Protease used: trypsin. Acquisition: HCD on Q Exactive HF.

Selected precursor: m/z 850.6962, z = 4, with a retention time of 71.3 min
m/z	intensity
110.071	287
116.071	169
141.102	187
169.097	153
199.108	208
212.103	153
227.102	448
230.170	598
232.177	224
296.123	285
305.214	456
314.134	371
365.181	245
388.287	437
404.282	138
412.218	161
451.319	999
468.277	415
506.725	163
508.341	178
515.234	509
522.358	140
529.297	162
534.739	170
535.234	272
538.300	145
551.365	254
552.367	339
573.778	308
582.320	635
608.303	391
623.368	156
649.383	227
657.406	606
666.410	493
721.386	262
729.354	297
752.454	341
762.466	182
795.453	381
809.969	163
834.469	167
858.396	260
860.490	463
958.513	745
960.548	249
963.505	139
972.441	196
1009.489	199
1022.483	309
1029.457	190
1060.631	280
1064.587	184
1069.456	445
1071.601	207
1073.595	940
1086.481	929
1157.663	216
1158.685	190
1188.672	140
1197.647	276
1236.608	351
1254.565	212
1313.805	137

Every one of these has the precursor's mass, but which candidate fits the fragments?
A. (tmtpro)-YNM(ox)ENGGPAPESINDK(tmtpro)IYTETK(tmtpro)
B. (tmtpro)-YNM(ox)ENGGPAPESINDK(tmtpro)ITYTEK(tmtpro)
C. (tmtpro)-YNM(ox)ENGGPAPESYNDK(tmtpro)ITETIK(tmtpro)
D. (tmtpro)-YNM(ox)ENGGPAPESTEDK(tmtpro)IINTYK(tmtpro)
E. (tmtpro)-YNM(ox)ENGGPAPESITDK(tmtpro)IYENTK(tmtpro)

Final answer: E, (tmtpro)-YNM(ox)ENGGPAPESITDK(tmtpro)IYENTK(tmtpro). Ion matches (b and y): 14 for A, 13 for B, 12 for C, 12 for D and 19 for E.

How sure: high
Annotated peaks: internal PA-CO 141.102; internal PA 169.097; internal PE-CO 199.108; internal GGP 212.103; internal PE 227.102; internal PES-H2O 296.123; intact tag 305.214; internal PES 314.134; y1 451.319; b1 468.277; y2 552.367; b2 582.320; y3-NH3 649.383; y3 666.410; b3 729.354; y7^2 752.454; internal ITDK(tmtpro) 762.466; y4 795.453; y8^2 809.969; b4 858.396; y9^2 860.490; y5 958.513; y11^2 960.548; b5 972.441; b7-CH4SO 1022.483; b6 1029.457; y13-H2O^2 1064.587; b7-NH3 1069.456; y6 1071.601; y13^2 1073.595; b7 1086.481; b9 1254.565